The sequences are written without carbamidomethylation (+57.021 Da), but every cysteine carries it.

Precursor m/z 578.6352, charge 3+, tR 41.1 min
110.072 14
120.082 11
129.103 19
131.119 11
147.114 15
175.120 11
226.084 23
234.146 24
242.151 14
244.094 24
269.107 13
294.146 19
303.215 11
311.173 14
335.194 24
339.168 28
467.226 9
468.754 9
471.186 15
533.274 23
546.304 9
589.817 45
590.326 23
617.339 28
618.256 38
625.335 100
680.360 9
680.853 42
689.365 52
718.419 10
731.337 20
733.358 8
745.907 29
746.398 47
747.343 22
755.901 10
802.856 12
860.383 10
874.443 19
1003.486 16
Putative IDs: {"ENLQALERMNTVTSK": "99%"}
PTMs: none
Elemental formula: C71H124N22O26S
Precursor mass error: +3.4 ppm
Explained intensity: 56%
Bonds covered: 9 of 14
From protein: V-type proton ATPase subunit C 2 (ATP6V1C2, Q8NEY4)
Order not fixed by the main ion series: E1-N2, R8-V12
Fragment annotation: 147.114 y1, 234.146 y2, 335.194 y3, 468.754 y8^2, 533.274 y9^2, 589.817 y10^2, 625.335 y11^2, 689.365 y12^2, 745.907 y13^2, 244.094 b2, 129.103 y1-18, 680.360 y12-18^2, 680.853 y12-17^2, 226.084 b2-18, 339.168 b3-18, 467.226 b4-18, 242.151 internal LQ

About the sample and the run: Organism: Homo sapiens. Digestion protease: trypsin. Fragmentation used: HCD.